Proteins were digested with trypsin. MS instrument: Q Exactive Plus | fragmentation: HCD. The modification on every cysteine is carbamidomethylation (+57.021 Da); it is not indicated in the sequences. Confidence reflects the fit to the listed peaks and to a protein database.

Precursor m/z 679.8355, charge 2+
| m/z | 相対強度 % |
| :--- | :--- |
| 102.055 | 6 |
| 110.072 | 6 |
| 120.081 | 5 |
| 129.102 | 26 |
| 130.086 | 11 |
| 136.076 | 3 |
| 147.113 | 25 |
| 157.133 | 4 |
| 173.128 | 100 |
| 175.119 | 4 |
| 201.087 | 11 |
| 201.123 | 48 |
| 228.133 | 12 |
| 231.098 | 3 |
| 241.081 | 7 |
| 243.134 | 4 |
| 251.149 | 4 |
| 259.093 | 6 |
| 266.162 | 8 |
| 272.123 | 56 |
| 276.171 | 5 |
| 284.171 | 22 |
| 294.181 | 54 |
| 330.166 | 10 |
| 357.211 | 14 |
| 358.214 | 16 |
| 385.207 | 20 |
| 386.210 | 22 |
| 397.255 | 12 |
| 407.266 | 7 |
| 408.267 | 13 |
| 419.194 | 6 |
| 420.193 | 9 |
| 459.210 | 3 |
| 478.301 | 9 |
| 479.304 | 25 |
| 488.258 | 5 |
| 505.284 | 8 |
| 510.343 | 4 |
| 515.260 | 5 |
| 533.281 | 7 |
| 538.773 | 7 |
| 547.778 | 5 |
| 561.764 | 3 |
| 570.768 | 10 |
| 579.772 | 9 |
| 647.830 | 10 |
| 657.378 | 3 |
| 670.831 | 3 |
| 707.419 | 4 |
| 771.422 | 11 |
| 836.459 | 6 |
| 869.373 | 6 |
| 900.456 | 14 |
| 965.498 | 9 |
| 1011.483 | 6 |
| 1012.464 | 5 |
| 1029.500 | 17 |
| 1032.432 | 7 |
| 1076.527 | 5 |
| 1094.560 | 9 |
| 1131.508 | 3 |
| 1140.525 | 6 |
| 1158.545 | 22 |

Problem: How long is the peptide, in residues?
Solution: 11 residues.

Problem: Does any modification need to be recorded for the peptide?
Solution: Yes, modified as follows: oxidation on M7.

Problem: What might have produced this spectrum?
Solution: SLEEENM[Oxidation]ILHK (near certain)

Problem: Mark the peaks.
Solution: immonium E (102.055), immonium H (110.072), y1-H2O (129.102), y1-NH3 (130.086), y1 (147.113), a2 (173.128), b2 (201.123), int(EE-CO) (231.098), int(EE-H2O) (241.081), int(LE) (243.134), int(LH) (251.149), int(EE) (259.093), y2-H2O (266.162), y2 (284.171), b3 (330.166), y6++ (386.210), y3 (397.255), b4 (459.210), y4 (510.343), y8++ (515.260), y9-CH4SO++ (547.778), y9-H2O++ (570.768), y9++ (579.772), y5 (657.378), p-H2O++ (670.831), y6-CH4SO (707.419), y6 (771.422), y7-CH4SO (836.459), y7 (900.456), y8-CH4SO (965.498), y8-H2O (1011.483), y8-NH3 (1012.464), y8 (1029.500), y9-H2O (1140.525), y9 (1158.545)